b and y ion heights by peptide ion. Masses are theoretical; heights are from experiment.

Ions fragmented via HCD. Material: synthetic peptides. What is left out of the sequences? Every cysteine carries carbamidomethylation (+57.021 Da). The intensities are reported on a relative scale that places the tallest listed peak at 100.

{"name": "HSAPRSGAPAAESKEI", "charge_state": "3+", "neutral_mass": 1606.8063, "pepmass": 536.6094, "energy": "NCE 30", "data": [[132.102, 3.9, "y1"], [225.098, 25.0, "b2"], [261.145, 6.6, "y2"], [275.148, 1.3, "b5^2+"], [296.135, 5.3, "b3"], [382.694, 7.9, "b8^2+"], [389.239, 7.9, "y3"], [422.724, 6.6, "y8^2+"], [431.220, 3.9, "b9^2+"], [458.243, 2.6, "y9^2+"], [466.738, 18.4, "b10^2+"], [476.271, 11.8, "y4"], [502.257, 38.2, "b11^2+"], [566.778, 100.0, "b12^2+"], [610.294, 68.4, "b13^2+"], [656.846, 6.6, "y13^2+"], [674.342, 32.9, "b14^2+"], [676.351, 3.9, "y6"], [692.365, 15.8, "y14^2+"], [693.343, 5.3, "b7"], [735.881, 32.9, "y15^2+"], [738.863, 6.6, "b15^2+"], [764.380, 10.5, "b8"], [844.441, 2.6, "y8"], [932.470, 2.6, "b10"], [1003.507, 3.9, "b11"], [1132.549, 5.3, "b12"], [1219.581, 2.6, "b13"]]}

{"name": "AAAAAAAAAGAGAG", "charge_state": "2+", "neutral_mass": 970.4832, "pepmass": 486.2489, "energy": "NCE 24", "data": [[143.081, 33.3, "b2"], [147.076, 46.0, "y2"], [204.098, 42.5, "y3"], [214.119, 55.2, "b3"], [275.135, 12.6, "y4"], [285.156, 65.5, "b4"], [332.156, 29.9, "y5"], [356.193, 73.6, "b5"], [403.194, 42.5, "y6"], [427.230, 100.0, "b6"], [474.231, 74.7, "y7"], [498.267, 81.6, "b7"], [545.268, 35.6, "y8"], [569.304, 60.9, "b8"], [616.305, 16.1, "y9"], [640.341, 33.3, "b9"], [687.342, 11.5, "y10"], [697.363, 51.7, "b10"], [768.400, 32.2, "b11"], [825.421, 86.2, "b12"]]}

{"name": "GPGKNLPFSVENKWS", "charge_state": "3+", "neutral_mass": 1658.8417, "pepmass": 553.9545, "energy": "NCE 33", "data": [[106.050, 22.0, "y1"], [155.081, 17.0, "b2"], [212.103, 4.0, "b3"], [284.166, 9.0, "b6^2+"], [292.129, 16.0, "y2"], [332.158, 13.0, "y5^2+"], [332.692, 55.0, "b7^2+"], [340.198, 19.0, "b4"], [381.693, 4.0, "y6^2+"], [406.227, 10.0, "b8^2+"], [420.224, 23.0, "y3"], [425.209, 2.0, "y7^2+"], [449.743, 12.0, "b9^2+"], [454.241, 13.0, "b5"], [499.277, 2.0, "b10^2+"], [534.267, 27.0, "y4"], [547.269, 8.0, "y9^2+"], [567.325, 100.0, "b6"], [663.310, 43.0, "y5"], [664.378, 3.0, "b7"], [684.867, 3.0, "b13^2+"], [724.880, 3.0, "y12^2+"], [753.391, 4.0, "y13^2+"], [762.378, 18.0, "y6"], [777.907, 3.0, "b14^2+"], [811.446, 20.0, "b8"], [849.410, 28.0, "y7"], [898.478, 20.0, "b9"], [996.479, 8.0, "y8"], [1093.531, 5.0, "y9"], [1126.589, 2.0, "b11"], [1240.632, 1.0, "b12"]]}

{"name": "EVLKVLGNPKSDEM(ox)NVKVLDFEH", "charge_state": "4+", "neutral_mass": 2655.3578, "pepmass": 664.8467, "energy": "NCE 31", "data": [[156.077, 100.0, "y1"], [229.118, 28.1, "b2"], [285.119, 7.8, "y2"], [342.202, 4.7, "b3"], [380.187, 1.6, "y6^2+"], [432.188, 15.6, "y3"], [444.235, 6.2, "y7^2+"], [470.297, 3.1, "b4"], [547.215, 6.2, "y4"], [569.366, 9.4, "b5"], [601.958, 15.6, "y15^3+"], [624.308, 4.7, "y10^2+"], [633.340, 3.1, "b17^3+"], [640.864, 3.1, "b12^2+"], [658.979, 6.2, "y17^3+"], [666.363, 4.7, "b18^3+"], [682.450, 4.7, "b6"], [688.829, 4.7, "y11^2+"], [696.674, 14.1, "y18^3+"], [705.385, 3.1, "b13^2+"], [729.697, 25.0, "y19^3+"], [742.400, 6.2, "b20^3+"], [746.343, 3.1, "y12^2+"], [759.367, 25.0, "y6"], [772.395, 20.3, "y20^3+"], [778.903, 4.7, "b14^2+"], [789.859, 26.6, "y13^2+"], [810.090, 15.6, "y21^3+"], [834.437, 4.7, "b22^3+"], [835.925, 7.8, "b15^2+"], [853.514, 6.2, "b8"], [853.906, 3.1, "y14^2+"], [885.459, 6.2, "b16^2+"], [887.462, 17.2, "y7"], [902.433, 7.8, "y15^2+"], [987.965, 3.1, "y17^2+"], [1044.507, 3.1, "y18^2+"]]}

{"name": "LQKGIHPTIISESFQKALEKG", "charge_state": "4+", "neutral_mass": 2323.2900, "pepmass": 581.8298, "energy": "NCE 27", "data": [[204.134, 14.3, "y2"], [242.150, 33.3, "b2"], [333.177, 4.8, "y3"], [339.208, 9.5, "b6^2+"], [387.229, 4.8, "y7^2+"], [438.259, 9.5, "b8^2+"], [446.261, 4.8, "y4"], [494.801, 4.8, "b9^2+"], [504.280, 14.3, "y9^2+"], [517.298, 9.5, "y5"], [549.970, 66.7, "y15^3+"], [551.343, 4.8, "b10^2+"], [568.801, 4.8, "y10^2+"], [603.340, 4.8, "b16^3+"], [612.317, 9.5, "y11^2+"], [645.393, 9.5, "y6"], [652.358, 23.8, "y18^3+"], [659.380, 19.0, "b12^2+"], [668.859, 9.5, "y12^2+"], [677.409, 33.3, "b6"], [695.056, 100.0, "y19^3+"], [702.896, 14.3, "b13^2+"], [707.728, 9.5, "b19^3+"], [725.401, 19.0, "y13^2+"], [737.743, 9.5, "y20^3+"], [773.452, 9.5, "y7"], [775.925, 9.5, "y14^2+"], [776.430, 14.3, "b14^2+"], [824.451, 19.0, "y15^2+"], [840.459, 9.5, "b15^2+"]]}

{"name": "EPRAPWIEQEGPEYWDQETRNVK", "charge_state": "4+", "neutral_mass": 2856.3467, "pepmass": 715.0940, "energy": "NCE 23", "data": [[147.113, 2.0, "y1"], [227.103, 2.0, "b2"], [369.190, 3.0, "b6^2+"], [425.732, 13.0, "b7^2+"], [437.741, 1.0, "y7^2+"], [454.241, 3.0, "b4"], [490.253, 13.0, "b8^2+"], [495.254, 2.0, "y8^2+"], [522.251, 11.0, "y12^3+"], [541.258, 8.0, "y13^3+"], [551.294, 1.0, "b5"], [554.283, 10.0, "b9^2+"], [584.273, 1.0, "y14^3+"], [588.294, 7.0, "y9^2+"], [617.373, 1.0, "y5"], [618.804, 10.0, "b10^2+"], [626.959, 5.0, "y15^3+"], [647.315, 3.0, "b11^2+"], [669.826, 11.0, "y10^2+"], [669.973, 4.0, "y16^3+"], [707.668, 3.0, "y17^3+"], [734.347, 3.0, "y11^2+"], [737.373, 36.0, "b6"], [782.873, 44.0, "y12^2+"], [811.384, 100.0, "y13^2+"], [850.457, 24.0, "b7"], [874.474, 4.0, "y7"], [875.905, 55.0, "y14^2+"], [939.935, 46.0, "y15^2+"], [979.500, 12.0, "b8"], [1004.456, 53.0, "y16^2+"], [1060.998, 4.0, "y17^2+"], [1107.558, 2.0, "b9"], [1293.622, 1.0, "b11"]]}

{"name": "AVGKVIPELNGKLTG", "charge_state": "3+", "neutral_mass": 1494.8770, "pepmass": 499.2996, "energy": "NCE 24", "data": [[171.113, 41.2, "b2"], [177.087, 11.8, "y2"], [228.134, 8.8, "b3"], [295.169, 11.8, "y6^2+"], [333.221, 20.6, "b7^2+"], [351.711, 23.5, "y7^2+"], [356.229, 2.9, "b4"], [397.742, 23.5, "b8^2+"], [418.266, 2.9, "y4"], [454.284, 5.9, "b9^2+"], [455.298, 5.9, "b5"], [464.759, 55.9, "y9^2+"], [475.287, 41.2, "y5"], [568.382, 79.4, "b6"], [589.330, 100.0, "y6"], [660.406, 14.7, "b13^2+"], [663.393, 85.3, "y13^2+"], [702.414, 35.3, "y7"], [710.930, 5.9, "b14^2+"], [712.927, 5.9, "y14^2+"], [794.477, 97.1, "b8"], [831.457, 5.9, "y8"], [907.561, 11.8, "b9"], [928.510, 17.7, "y9"]]}

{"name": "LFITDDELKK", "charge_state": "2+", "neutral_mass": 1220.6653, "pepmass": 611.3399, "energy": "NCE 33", "data": [[147.113, 8.0, "y1"], [261.160, 97.0, "b2"], [275.208, 14.0, "y2"], [374.244, 4.0, "b3"], [388.292, 10.0, "y3"], [424.722, 5.0, "y7^2+"], [475.292, 2.0, "b4"], [481.264, 19.0, "y8^2+"], [517.334, 9.0, "y4"], [632.361, 14.0, "y5"], [747.388, 23.0, "y6"], [834.388, 3.0, "b7"], [848.436, 100.0, "y7"], [961.520, 97.0, "y8"], [1108.589, 17.0, "y9"]]}

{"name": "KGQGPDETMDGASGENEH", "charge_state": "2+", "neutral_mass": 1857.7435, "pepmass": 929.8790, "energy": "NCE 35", "data": [[156.077, 100.0, "y1"], [186.124, 4.0, "b2"], [285.119, 14.0, "y2"], [314.182, 15.0, "b3"], [371.204, 7.0, "b4"], [399.162, 23.0, "y3"], [528.205, 4.0, "y4"], [558.735, 3.0, "b11^2+"], [583.283, 16.0, "b6"], [585.226, 15.0, "y5"], [594.253, 1.0, "b12^2+"], [672.258, 20.0, "y6"], [712.326, 7.0, "b7"], [743.295, 5.0, "y7"], [744.781, 2.0, "y14^2+"], [773.292, 1.0, "y15^2+"], [800.317, 22.0, "y8"], [813.374, 5.0, "b8"], [852.344, 2.0, "b17^2+"], [865.832, 1.0, "y17^2+"], [915.344, 11.0, "y9"], [944.414, 5.0, "b9"], [1046.384, 7.0, "y10"], [1059.441, 15.0, "b10"], [1116.463, 3.0, "b11"], [1147.432, 7.0, "y11"], [1187.500, 7.0, "b12"], [1274.532, 2.0, "b13"], [1276.475, 2.0, "y12"]]}